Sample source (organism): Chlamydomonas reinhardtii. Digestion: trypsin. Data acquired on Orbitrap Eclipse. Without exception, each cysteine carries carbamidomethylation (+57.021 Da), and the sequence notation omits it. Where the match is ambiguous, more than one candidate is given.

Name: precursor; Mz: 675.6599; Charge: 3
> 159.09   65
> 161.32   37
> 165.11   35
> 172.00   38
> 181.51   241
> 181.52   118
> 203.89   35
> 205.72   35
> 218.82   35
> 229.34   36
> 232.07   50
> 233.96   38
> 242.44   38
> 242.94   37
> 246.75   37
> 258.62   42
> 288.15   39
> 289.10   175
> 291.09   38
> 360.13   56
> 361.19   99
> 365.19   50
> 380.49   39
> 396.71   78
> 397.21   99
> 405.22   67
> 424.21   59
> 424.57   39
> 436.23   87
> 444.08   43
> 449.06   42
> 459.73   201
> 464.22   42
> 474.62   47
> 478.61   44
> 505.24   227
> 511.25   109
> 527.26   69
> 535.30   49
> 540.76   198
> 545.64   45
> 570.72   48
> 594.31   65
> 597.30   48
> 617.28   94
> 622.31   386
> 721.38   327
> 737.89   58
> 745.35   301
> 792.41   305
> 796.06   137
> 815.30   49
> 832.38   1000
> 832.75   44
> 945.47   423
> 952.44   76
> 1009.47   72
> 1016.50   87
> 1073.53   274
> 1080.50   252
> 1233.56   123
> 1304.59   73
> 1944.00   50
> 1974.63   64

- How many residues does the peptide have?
  Residues: 19.

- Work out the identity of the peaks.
  397.21: y(3)
511.25: y(4)
745.35: y(6)
832.38: y(7)
945.47: y(8)
1016.50: y(9)
1073.53: y(10)
1233.56: y(11)
617.28: y(11)²⁺
1304.59: y(12)
365.19: b(4)
436.23: b(5)
622.31: b(6)
721.38: b(7)
361.19: b(7)²⁺
792.41: b(8)
396.71: b(8)²⁺
952.44: b(9)
1009.47: b(10)
505.24: b(10)²⁺
1080.50: b(11)
540.76: b(11)²⁺
597.30: b(12)²⁺
594.31: a(6)
232.07: internal AC
289.10: internal ACG
360.13: internal ACGA
159.09: immonium W

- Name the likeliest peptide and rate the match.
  {"VHGAAWVACGALSAYNSYK": 0.99}

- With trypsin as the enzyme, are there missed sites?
  No.

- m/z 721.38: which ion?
  The signal at m/z 721.38 is annotated b(7): the first 7 residues (VHGAAWV), charge 1+.